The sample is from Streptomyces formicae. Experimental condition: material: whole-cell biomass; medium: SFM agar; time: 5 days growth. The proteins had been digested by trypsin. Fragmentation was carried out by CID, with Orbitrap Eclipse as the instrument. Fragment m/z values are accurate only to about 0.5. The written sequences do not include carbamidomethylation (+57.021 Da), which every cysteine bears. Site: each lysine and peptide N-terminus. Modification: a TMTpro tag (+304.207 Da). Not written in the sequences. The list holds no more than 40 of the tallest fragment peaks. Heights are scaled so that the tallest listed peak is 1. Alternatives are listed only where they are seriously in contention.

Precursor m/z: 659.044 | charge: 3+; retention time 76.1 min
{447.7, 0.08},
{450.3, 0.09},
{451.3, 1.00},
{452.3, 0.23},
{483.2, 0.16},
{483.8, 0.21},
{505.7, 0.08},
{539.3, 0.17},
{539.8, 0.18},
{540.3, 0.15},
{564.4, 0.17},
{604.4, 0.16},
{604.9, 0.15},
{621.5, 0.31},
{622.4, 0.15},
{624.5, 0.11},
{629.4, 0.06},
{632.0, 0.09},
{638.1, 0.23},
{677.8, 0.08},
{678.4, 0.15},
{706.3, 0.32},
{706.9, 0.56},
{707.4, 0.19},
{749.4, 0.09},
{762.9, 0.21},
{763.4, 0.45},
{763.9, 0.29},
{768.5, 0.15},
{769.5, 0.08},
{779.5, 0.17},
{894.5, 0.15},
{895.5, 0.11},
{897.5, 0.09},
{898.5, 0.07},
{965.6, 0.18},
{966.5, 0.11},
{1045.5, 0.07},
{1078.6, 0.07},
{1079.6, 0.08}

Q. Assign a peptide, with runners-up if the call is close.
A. QFASGVALEM[+15.9949]GLK
Conf.: 0.99

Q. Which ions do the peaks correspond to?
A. b6²⁺ = 447.7; y1 = 451.3; y1 iso1 = 452.3; b7²⁺ = 483.2; y6²⁺ = 505.7; b8²⁺ = 539.8; y2 = 564.4; b9²⁺ or y3-NH3 = 604.4; y3 = 621.5; y3 iso1 = 622.4; b10²⁺ = 677.8; b11²⁺ = 706.3; b12²⁺ = 763.4; y4 = 768.5; y4 iso1 = 769.5; b6 = 894.5; y5 = 897.5; b7 = 965.6; b7 iso1 = 966.5; b8 = 1078.6

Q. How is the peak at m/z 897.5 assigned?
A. m/z 897.5 is assigned as y5, that is, the last 5 residues (EMGLK), charge 1+.

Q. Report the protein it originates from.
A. Iron(III) dicitrate transport system, periplasmic iron-binding protein FecB (KY5_3421, A0A291Q9R6), residues 227 to 239.

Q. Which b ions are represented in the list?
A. b6, b7, b8, b10, b11 and b12.

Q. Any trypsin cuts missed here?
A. Missed sites: 0.